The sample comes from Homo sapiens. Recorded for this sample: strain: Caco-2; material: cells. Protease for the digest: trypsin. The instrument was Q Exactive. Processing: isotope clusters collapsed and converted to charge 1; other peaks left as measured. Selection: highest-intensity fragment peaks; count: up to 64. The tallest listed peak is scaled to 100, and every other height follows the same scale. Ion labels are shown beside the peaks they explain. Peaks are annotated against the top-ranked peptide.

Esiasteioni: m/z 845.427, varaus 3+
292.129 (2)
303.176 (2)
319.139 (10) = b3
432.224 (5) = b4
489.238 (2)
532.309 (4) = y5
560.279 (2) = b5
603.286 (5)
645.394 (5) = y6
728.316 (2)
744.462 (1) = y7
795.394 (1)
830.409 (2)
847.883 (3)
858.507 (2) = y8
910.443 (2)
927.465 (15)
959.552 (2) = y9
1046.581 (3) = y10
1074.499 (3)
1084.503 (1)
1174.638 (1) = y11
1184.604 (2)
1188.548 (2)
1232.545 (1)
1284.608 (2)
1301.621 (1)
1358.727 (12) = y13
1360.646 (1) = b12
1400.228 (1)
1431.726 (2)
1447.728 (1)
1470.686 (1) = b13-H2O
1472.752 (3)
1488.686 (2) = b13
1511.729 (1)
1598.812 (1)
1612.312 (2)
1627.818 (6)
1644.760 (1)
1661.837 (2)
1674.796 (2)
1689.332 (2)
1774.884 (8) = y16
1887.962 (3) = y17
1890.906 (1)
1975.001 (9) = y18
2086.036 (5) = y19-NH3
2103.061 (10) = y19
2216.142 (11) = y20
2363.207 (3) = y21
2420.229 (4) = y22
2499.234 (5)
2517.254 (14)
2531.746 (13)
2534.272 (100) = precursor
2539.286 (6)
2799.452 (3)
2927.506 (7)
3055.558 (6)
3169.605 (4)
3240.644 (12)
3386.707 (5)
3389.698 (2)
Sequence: NGFIQSLK(cm)DDPSQSTNVLGEAKK (confidence 70%)
Observed mass: 2533.259 Da